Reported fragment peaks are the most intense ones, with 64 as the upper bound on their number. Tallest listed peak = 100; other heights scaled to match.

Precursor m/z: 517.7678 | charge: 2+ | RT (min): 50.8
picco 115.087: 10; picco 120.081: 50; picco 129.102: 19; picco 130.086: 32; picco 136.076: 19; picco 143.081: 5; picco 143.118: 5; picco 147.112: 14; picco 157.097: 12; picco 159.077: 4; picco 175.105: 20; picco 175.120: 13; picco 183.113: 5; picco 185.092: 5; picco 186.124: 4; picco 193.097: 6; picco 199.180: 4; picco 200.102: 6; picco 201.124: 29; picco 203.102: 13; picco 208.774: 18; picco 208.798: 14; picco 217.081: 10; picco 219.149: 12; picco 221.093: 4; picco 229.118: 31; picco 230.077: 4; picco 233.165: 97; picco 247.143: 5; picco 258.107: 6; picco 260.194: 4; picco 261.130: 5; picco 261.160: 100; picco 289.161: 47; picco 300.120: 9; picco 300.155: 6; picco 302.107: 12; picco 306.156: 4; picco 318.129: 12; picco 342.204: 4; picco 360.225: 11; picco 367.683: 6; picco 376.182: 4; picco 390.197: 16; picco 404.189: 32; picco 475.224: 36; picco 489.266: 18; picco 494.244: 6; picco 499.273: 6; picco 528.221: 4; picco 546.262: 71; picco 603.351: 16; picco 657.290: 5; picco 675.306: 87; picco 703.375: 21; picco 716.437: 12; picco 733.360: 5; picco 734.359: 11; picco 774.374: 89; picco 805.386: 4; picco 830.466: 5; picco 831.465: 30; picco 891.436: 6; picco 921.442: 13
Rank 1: LFVEAAN[Deamidated]GGR (prob. 0.99)
Mods: deamidation on N7
Precursor mass error: +1.7 ppm
Protein match: Uncharacterized protein (BSQ49_04565, A0A3Q8CYE1)
Location: 244-253
Measured neutral mass: 1033.521 Da
Residues the ladder does not order: none
Interpreted peaks:
picco 115.087: 10 internal AA-CO; picco 120.081: 50 Imm-F; picco 129.102: 19 unassigned; picco 130.086: 32 unassigned; picco 136.076: 19 unassigned; picco 143.081: 5 internal AA; picco 143.118: 5 unassigned; picco 147.112: 14 unassigned; picco 157.097: 12 unassigned; picco 159.077: 4 unassigned; picco 175.105: 20 unassigned; picco 175.120: 13 y1; picco 183.113: 5 unassigned; picco 185.092: 5 unassigned; picco 186.124: 4 unassigned; picco 193.097: 6 unassigned; picco 199.180: 4 unassigned; picco 200.102: 6 unassigned; picco 201.124: 29 internal VE-CO; picco 203.102: 13 unassigned; picco 208.774: 18 unassigned; picco 208.798: 14 unassigned; picco 217.081: 10 unassigned; picco 219.149: 12 internal FV-CO; picco 221.093: 4 unassigned; picco 229.118: 31 internal VE; picco 230.077: 4 internal N[Deamidated]GG; picco 233.165: 97 a2; picco 247.143: 5 internal FV; picco 258.107: 6 internal AAN[Deamidated]; picco 260.194: 4 unassigned; picco 261.130: 5 unassigned; picco 261.160: 100 b2; picco 289.161: 47 y3; picco 300.120: 9 unassigned; picco 300.155: 6 internal VEA; picco 302.107: 12 unassigned; picco 306.156: 4 unassigned; picco 318.129: 12 unassigned; picco 342.204: 4 unassigned; picco 360.225: 11 b3; picco 367.683: 6 unassigned; picco 376.182: 4 unassigned; picco 390.197: 16 unassigned; picco 404.189: 32 y4; picco 475.224: 36 y5; picco 489.266: 18 b4; picco 494.244: 6 unassigned; picco 499.273: 6 unassigned; picco 528.221: 4 unassigned; picco 546.262: 71 y6; picco 603.351: 16 unassigned; picco 657.290: 5 y7-H2O; picco 675.306: 87 y7; picco 703.375: 21 unassigned; picco 716.437: 12 unassigned; picco 733.360: 5 unassigned; picco 734.359: 11 unassigned; picco 774.374: 89 y8; picco 805.386: 4 unassigned; picco 830.466: 5 unassigned; picco 831.465: 30 unassigned; picco 891.436: 6 unassigned; picco 921.442: 13 y9

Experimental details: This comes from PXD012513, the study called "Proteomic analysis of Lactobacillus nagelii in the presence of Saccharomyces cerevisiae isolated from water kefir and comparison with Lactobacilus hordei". Sample conditions: organism: Liquorilactobacillus hordei; strain: TMW 1.1822; material: whole culture cells; treatment: none (single culture); time: 10 hour; medium: water kefir medium. Protease for the digest: trypsin. Instrument = Q Exactive HF; fragmentation = HCD.